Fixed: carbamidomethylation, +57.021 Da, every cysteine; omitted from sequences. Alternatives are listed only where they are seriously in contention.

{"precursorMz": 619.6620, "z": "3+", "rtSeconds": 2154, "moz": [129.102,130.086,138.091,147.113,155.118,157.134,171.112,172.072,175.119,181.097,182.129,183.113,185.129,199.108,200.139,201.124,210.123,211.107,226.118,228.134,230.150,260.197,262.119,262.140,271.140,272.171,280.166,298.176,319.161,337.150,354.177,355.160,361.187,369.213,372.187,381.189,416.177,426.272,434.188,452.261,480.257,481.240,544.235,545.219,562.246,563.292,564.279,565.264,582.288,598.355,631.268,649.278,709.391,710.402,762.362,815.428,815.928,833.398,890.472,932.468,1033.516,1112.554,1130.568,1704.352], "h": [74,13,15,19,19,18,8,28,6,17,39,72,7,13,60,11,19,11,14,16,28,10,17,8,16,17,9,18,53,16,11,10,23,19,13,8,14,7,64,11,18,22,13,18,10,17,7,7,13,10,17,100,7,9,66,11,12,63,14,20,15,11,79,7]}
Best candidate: QVGNVTKPTVAISQDGDK
Confidence: 99%
Elemental formula: C78H133N23O29 | Monoisotopic mass: 1855.9640 Da | Error: +0.1 ppm | Intensity explained: 80% | Backbone bonds with an ion: 12 of 17
Peak assignments:
129.102	y1-H2O
130.086	y1-NH3
147.113	y1
157.134	internal AI-CO
171.112	internal VA
172.072	internal GN
181.097	internal PT-H2O
183.113	internal VT-H2O
185.129	internal AI
199.108	internal PT
200.139	a2
201.124	internal VT
210.123	b2-H2O
211.107	b2-NH3
228.134	b2
230.150	internal TK
262.140	y2
271.140	internal VGN
280.166	internal PTV-H2O
298.176	internal PTV
319.161	y3
369.213	internal PTVA
372.187	internal GNVT
381.189	b4-H2O
416.177	y4-H2O
426.272	internal VTKP
434.188	y4
480.257	b5-H2O
481.240	b5-NH3
544.235	y5-H2O
545.219	y5-NH3
562.246	y5
582.288	b6-NH3
631.268	y6-H2O
649.278	y6
762.362	y7
815.428	y16^2
815.928	y16^2+i
833.398	y8
932.468	y9
1033.516	y10
1112.554	y11-H2O
1130.568	y11

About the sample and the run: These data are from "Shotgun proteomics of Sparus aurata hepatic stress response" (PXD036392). Source species: Sparus aurata. Recorded for this sample: material: liver; trial: hypoxia; time: 48 h. Digestion protease: trypsin. Recorded on Q Exactive.